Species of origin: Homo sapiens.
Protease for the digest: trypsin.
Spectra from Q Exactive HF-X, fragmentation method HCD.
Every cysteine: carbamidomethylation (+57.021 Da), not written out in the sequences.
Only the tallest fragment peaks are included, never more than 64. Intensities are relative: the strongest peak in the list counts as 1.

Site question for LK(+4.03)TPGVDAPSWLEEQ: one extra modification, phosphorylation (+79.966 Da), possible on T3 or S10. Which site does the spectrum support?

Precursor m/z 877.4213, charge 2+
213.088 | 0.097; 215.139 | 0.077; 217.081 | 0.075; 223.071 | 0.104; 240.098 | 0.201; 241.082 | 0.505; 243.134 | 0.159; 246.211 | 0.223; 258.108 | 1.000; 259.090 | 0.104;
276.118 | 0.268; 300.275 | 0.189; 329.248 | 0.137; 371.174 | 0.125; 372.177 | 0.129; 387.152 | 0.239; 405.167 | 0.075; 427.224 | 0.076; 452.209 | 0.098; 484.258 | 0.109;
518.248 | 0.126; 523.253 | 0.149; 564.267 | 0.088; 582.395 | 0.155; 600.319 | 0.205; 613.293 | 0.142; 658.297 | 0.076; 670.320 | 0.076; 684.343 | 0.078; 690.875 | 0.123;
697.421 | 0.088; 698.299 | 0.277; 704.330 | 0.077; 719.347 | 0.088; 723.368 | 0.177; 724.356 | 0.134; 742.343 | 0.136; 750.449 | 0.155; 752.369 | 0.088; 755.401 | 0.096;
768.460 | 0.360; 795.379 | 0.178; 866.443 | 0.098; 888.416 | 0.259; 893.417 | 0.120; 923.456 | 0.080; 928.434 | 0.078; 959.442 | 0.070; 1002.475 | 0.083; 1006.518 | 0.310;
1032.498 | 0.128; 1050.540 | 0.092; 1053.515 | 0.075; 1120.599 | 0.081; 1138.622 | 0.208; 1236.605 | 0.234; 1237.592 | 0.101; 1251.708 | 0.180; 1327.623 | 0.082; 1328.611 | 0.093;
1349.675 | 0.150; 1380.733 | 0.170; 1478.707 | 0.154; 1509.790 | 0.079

LK(+4.03)T(+79.97)PGVDAPSWLEEQ, modified at T3. T3 accounts for b8 at 866.443, y7 at 888.416 and y12 at 1327.623, which S10 cannot do.

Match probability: 0.99
Fragment matches: 276.118 y2, 405.167 y3, 518.248 y4, 704.330 y5, 888.416 y7, 959.442 y8, 1327.623 y12, 246.211 b2, 427.224 b3, 866.443 b8, 1236.605 b11, 1349.675 b12, 1478.707 b13, 258.108 y2-H2O, 259.090 y2-NH3, 387.152 y3-H2O, 329.248 b3-H3PO4, 564.267 b5-NH3, 582.395 b6-H3PO4, 697.421 b7-H3PO4, 768.460 b8-H3PO4, 1032.498 b10-H2O, 1138.622 b11-H3PO4, 1251.708 b12-H3PO4, 1380.733 b13-H3PO4, 690.875 b13-H3PO4^2+, 1509.790 b14-H3PO4, 755.401 b14-H3PO4^2+, 795.379 b14-H2O^2+, 215.139 int(LE-CO), 243.134 int(LE), 371.174 int(PSW), 372.177 int(LEE), 484.258 int(PSWL), 742.343 int(PSWLEE)